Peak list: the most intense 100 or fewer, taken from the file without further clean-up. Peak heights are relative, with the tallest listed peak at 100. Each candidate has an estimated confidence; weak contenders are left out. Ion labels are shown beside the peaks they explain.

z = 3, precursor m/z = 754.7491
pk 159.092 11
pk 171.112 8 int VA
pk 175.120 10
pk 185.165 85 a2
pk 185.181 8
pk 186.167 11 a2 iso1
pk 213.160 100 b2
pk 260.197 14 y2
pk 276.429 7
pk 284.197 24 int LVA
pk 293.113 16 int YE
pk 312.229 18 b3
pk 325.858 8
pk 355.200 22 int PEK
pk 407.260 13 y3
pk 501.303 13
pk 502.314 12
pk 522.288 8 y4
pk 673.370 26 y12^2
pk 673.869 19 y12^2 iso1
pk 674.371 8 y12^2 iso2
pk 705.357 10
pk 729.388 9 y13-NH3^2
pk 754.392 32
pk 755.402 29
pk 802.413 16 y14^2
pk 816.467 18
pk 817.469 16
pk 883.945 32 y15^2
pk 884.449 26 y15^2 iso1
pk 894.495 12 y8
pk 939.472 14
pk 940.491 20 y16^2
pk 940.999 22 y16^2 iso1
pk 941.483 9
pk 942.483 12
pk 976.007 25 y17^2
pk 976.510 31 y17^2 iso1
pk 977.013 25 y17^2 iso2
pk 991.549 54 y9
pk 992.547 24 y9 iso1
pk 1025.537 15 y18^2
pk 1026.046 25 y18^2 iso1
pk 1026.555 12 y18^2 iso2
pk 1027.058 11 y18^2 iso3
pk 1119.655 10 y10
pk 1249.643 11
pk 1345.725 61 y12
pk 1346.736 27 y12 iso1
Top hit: VLVALYEEPEKPTSALDFLK, 0.99
Calculated monoisotopic mass: 2261.2195 Da
Mass error: +2.6 ppm
Share of listed intensity explained: 79%
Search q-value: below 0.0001
Precursor neutral mass: 2261.225 Da

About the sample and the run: Species of origin: Mus musculus. Protease: trypsin. The fragmentation method was HCD, and the measurements were made on Orbitrap Exploris 480.